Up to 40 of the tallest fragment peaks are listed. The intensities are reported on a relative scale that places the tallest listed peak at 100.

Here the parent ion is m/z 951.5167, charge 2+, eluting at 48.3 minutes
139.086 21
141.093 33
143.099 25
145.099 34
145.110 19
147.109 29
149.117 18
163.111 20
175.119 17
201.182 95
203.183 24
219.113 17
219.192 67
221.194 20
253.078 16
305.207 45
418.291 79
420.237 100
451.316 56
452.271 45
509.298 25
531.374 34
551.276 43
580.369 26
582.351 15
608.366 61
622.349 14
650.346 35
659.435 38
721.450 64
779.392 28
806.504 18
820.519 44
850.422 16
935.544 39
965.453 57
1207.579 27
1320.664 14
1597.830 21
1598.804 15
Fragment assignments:
  420.237 b1
  451.316 y1
  551.276 b2
  582.351 y2
  622.349 a3
  650.346 b3
  779.392 b4
  850.422 b5
  965.453 b6
  1207.579 b8
  1320.664 b9
Best match: [iTRAQ8plex]-DMVEADIELMK[iTRAQ8plex] - 0.99
Modified residues: an iTRAQ 8-plex tag on the N-terminus and an iTRAQ 8-plex tag on K11
Intensity explained: 29%
Bond coverage: 9 of 10
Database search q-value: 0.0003
Organism: Penaeus vannamei

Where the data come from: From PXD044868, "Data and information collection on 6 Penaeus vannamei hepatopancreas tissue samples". The sample derives from Penaeus vannamei. Recorded for this sample: material: hepatopancreas; treatment: white spot syndrome virus infection; time: 12 h post infection. The proteins underwent trypsin digestion. The data come from Q Exactive HF.